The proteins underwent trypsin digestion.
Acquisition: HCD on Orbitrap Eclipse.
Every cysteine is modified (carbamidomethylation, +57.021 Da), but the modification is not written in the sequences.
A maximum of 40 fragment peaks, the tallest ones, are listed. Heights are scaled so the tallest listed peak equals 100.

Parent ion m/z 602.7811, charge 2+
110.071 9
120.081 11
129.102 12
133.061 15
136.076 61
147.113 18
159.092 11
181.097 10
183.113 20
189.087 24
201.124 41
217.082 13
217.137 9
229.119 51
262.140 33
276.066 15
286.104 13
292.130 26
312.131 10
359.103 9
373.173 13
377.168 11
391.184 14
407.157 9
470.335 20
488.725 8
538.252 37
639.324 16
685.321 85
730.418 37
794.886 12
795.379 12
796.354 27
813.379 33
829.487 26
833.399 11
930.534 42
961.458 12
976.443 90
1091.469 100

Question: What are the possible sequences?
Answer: IDYQFFEDK
Chance of being right: 99%

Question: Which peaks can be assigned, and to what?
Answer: 120.081 = F immonium; 129.102 = y1-H2O; 136.076 = Y immonium; 147.113 = y1; 201.124 = a2; 229.119 = b2; 262.140 = y2; 292.130 = YQ internal; 373.173 = y3-H2O; 391.184 = y3; 407.157 = DYQ internal; 488.725 = y7^2; 538.252 = y4; 685.321 = y5; 813.379 = y6; 976.443 = y7; 1091.469 = y8
Probable second peptide in the scan: DCTVEMPILK, charge 2, m/z 603.30; its peaks: 276.066 = b2; 470.335 = y4; 730.418 = y6; 829.487 = y7; 930.534 = y8